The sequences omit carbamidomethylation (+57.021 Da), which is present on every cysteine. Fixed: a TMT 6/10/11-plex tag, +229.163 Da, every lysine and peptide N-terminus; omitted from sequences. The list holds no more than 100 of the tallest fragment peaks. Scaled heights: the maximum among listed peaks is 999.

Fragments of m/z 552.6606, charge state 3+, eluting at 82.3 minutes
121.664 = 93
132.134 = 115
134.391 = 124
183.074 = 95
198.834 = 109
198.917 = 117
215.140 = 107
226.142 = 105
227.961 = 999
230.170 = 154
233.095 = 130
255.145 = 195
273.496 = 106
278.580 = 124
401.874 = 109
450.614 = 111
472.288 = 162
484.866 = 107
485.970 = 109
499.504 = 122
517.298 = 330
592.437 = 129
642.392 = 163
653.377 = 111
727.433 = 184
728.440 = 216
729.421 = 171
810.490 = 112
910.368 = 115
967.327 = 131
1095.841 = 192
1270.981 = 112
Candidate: WTPLVTSGISLPR (90%)
Formula: C74[13C]4H127N18[15N]O20 | Matched intensity: 26% | Bonds covered: 5 of 12 | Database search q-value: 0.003 | Organism: Drosophila melanogaster | Measured neutral mass: 1654.960 Da | Order not fixed by the main ion series: W1-T2, P3-L4, V5-T6, G8-I9, S10-R13
Peaks accounted for:
ion	m/z
whole tag	230.17
y2-NH3	255.15
y4	472.29
b2	517.30
y6	642.39
b4	727.43
y7	729.42

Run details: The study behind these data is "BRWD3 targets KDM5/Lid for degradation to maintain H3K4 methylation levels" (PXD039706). Sample organism: Drosophila melanogaster. Recorded for this sample: material: embryos; time: 18-24 h after egg laying; extract: anti-HA immunoprecipitation; mixed conditions: BRWD3-HA IP and Oregon-R control IP, 3 replicates each. Digestion: trypsin. Fragment spectra were generated by HCD and measured on Orbitrap Fusion.